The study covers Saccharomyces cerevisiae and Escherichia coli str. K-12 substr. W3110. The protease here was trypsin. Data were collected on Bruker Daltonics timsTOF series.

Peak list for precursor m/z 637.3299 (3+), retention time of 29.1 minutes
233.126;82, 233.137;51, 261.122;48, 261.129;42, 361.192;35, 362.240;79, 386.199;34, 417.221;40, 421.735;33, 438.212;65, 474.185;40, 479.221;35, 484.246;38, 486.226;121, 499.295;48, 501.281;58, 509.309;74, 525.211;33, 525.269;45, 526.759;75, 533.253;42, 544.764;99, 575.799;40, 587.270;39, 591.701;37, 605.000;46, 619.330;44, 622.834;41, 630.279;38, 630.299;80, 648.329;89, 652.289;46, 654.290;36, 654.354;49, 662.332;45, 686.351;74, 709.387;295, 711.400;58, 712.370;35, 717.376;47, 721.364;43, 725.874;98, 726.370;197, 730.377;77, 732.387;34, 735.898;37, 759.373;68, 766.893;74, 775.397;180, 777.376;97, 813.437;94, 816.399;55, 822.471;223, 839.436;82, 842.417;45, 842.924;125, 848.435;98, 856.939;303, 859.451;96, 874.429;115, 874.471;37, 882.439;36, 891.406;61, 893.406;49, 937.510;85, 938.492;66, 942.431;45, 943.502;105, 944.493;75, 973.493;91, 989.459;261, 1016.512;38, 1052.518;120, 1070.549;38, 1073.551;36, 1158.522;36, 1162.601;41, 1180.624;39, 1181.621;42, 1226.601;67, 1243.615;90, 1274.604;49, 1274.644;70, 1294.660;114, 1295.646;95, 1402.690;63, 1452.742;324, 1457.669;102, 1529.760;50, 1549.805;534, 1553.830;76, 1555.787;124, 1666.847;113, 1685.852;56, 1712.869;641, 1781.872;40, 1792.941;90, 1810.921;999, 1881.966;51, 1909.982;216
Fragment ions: 362.240: y3, 509.309: y4, 709.387: y6, 822.471: y7, 937.510: y8, 1052.518: y9, 526.759: y9^2, 1180.624: y10, 1295.646: y11, 648.329: y11^2, 726.370: y13^2, 1810.921: y16, 730.377: b7, 973.493: b9, 544.764: b10^2, 882.439: b16^2, 1162.601: y10-18, 717.376: y13-18^2, 766.893: y14-18^2, 848.435: y15-18^2, 1792.941: y16-18, 712.370: b7-18, 1909.982: p, 474.185: int. DKDN[+0.9840], 1181.621: y10 13C
Peptide call: VPYVGVDKDN[+0.9840]LAEFSKK (0.99)
PTMs: deamidation on N10; Explained intensity: 34%; Bond coverage: 11 of 16; From protein: D-galactose/methyl-galactoside binding periplasmic protein MglB (mglB, P0AEE5); Location: 316-332; Neutral mass: 1908.968 Da; Residues the ladder does not order: P2-V4, G5-V6, A12-E13, S15-K16